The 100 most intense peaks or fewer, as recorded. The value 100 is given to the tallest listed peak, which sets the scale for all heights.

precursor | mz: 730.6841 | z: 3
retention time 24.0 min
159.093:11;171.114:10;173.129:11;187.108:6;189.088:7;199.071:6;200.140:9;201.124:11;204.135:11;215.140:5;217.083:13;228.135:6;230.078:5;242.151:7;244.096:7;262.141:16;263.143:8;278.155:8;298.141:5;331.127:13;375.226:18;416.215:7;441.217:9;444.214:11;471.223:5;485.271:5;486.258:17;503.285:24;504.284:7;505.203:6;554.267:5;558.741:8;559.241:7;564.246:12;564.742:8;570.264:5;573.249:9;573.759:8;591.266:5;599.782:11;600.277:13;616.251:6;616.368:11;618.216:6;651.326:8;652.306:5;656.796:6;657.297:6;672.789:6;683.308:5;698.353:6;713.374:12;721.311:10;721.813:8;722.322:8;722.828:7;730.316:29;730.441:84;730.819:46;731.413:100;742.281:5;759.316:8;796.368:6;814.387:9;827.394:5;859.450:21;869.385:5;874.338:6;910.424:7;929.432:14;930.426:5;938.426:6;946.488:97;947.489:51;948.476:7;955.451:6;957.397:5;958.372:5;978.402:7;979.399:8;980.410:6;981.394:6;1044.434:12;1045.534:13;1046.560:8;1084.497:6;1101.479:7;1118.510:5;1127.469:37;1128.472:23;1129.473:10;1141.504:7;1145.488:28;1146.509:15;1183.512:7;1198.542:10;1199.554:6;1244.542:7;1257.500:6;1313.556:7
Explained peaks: y8 at 946.488 | y8 M+1 at 947.489 | b10-H2O at 1127.469 | b10 at 1145.488 | y4 at 503.285 | b10-H2O M+1 at 1128.472 | y7 at 859.450 | y3 at 375.226 | y4-NH3 at 486.258 | y2 at 262.141 | int. SEN at 331.127 | int. DT at 217.083 | b9 at 1044.434 | b10-H2O(2+) at 564.246 | int. TV-CO at 173.129 | int. TV at 201.124 | int. SENI at 444.214 | y5 at 616.368 | b2 at 171.114 | b10-H2O M+2 at 1129.473 | b7 at 814.387 | b10(2+) at 573.249 | int. NI-CO at 200.140 | b10-H2O(2+) M+1 at 564.742 | b6 at 651.326 | int. DT-CO at 189.088 | y4 M+1 at 504.284 | int. EN at 244.096 | int. IQ at 242.151 | int. VS at 187.108 | int. DT-H2O at 199.071 | int. NI at 228.135 | b7-H2O at 796.368 | y4-H2O at 485.271
Putative peptide: GIQQHSYDDTVSENIQLDK (very high, 99%)
Mods: none | Molecular formula: C92H144N26O36 | Error: +3.1 ppm | Matched intensity: 43% | Measured neutral mass: 2189.030 Da | Residues whose order the peaks leave open: G1-I2, Q3-S6, E13-N14, D18-K19

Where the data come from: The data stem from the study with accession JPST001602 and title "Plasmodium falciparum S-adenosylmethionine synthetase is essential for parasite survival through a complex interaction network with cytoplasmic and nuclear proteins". Recorded for this sample: organism: Plasmodium falciparum; strain: NF54; extract: streptavidin pull-down of biotinylated proteins; method: nanoLC-MS/MS Orbitrap Exploris 480 DDA positive mode. Proteolysis: trypsin. For these spectra the fragmentation method was HCD.